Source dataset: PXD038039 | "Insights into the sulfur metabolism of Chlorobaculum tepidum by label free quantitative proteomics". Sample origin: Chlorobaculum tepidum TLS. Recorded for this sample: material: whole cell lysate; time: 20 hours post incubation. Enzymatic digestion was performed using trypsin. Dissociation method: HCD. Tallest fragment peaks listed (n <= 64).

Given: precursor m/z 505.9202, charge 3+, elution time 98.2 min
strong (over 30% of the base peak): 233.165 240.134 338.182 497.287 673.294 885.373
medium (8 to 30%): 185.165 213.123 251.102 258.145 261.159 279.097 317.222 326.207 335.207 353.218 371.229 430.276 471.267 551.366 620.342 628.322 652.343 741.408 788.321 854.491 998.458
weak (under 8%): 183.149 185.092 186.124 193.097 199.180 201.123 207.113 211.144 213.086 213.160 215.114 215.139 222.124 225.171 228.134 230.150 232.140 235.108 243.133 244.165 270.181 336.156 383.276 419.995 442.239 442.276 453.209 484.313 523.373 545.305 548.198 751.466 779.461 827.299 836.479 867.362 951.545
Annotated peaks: y2 +YR (338.182), y3 +D (453.209), y5 +GY (673.294), y6 +D (788.321), y7 +P (885.373), y8 +L (998.458), b2 +FI (261.159), y7-H2O (867.362), a2 (233.165), int IEK-H2O (353.218), int IEK (371.229), int IEKL (484.313), int PDGYD (548.198)
Hits:
  FIEKLPDGYDYR [99%]
PTMs: none; Bond coverage: 7 of 11; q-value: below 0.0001; Protein: ABC transporter, ATP-binding protein (CT0259, Q8KFR3); Location: 481-492; Measured neutral mass: 1514.739 Da